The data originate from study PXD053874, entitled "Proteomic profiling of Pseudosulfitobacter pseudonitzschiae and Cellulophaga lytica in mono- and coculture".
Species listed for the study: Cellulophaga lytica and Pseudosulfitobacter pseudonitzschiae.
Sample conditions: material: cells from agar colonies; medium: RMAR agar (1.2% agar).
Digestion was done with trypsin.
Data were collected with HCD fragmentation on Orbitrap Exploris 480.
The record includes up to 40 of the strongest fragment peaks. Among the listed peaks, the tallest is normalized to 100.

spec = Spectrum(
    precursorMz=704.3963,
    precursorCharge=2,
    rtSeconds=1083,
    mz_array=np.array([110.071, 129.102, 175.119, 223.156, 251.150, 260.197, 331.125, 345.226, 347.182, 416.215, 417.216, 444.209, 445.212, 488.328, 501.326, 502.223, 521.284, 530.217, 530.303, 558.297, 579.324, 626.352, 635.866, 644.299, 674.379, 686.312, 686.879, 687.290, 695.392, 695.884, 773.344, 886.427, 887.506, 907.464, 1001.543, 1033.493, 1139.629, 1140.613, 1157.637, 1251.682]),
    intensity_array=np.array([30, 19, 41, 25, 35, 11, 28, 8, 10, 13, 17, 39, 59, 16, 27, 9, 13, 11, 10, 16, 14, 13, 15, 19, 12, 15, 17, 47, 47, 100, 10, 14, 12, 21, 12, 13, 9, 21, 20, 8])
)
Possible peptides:
1. HLNGVLSADRIGR, probability 0.99
PTMs: none | Molecular formula: C59H102N22O18 | Bonds covered: 6 of 12 | Precursor neutral mass: 1406.778 Da | Stretches of unproven order: N3-V5, L6-D9, I11-G12
Assigned peaks: 695.884 precursor-17^2, 695.392 precursor-18^2, 175.119 y1, 251.150 b2, 110.071 immonium H, 501.326 y4, 223.156 a2, 907.464 b9, 1140.613 y11-17, 1157.637 y11, 635.866 y12^2, 579.324 y11^2, 521.284 b5, 887.506 y8, 347.182 b3-18, 1139.629 y11-18, 345.226 y3
Probable second peptide in the scan: MDKFIEENPER (2+), giving 644.299 y5, 773.344 y6, 886.427 y7, 1033.493 y8